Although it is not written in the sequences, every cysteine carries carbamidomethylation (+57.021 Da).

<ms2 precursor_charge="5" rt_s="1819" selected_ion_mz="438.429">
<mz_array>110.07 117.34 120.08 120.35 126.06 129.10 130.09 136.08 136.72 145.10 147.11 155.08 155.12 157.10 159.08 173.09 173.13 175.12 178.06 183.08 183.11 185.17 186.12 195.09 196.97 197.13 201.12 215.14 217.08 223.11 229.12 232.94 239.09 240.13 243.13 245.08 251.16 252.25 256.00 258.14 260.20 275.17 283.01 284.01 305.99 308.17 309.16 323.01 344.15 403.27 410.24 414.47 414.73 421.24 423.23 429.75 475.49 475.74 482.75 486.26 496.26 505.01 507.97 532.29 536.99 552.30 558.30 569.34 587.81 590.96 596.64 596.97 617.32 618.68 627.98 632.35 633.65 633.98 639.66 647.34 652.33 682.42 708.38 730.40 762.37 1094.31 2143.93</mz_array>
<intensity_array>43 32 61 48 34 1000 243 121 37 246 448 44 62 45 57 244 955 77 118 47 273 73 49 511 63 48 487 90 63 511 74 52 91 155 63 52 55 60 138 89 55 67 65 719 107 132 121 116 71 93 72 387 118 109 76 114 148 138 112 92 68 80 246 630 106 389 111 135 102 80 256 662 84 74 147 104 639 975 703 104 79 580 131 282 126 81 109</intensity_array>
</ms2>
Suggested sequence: ATVEDEKLQGKINDEDKQK (almost certain)
Mods: none
Chemical formula: C91H154N26O36
Species: Homo sapiens
Observed mass: 2187.109 Da
Order not fixed by the main ion series: A1-T2, E6-K7, L8-Q9, G10-N13, E15-D16
Fragment assignments: y1-H2O 129.10, y1-NH3 130.09, a2 145.10, y1 147.11, b2-H2O 155.08, b2 173.09, y2-NH3 258.14, y2 275.17, y3 403.27, y14^3 558.30, y10^2 587.81, y15^3 596.64, y16^3 639.66, y5 647.34, y12^2 708.38, y6 762.37

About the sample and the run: Sample species: Homo sapiens. The proteins had been digested by trypsin. Fragmentation type: HCD.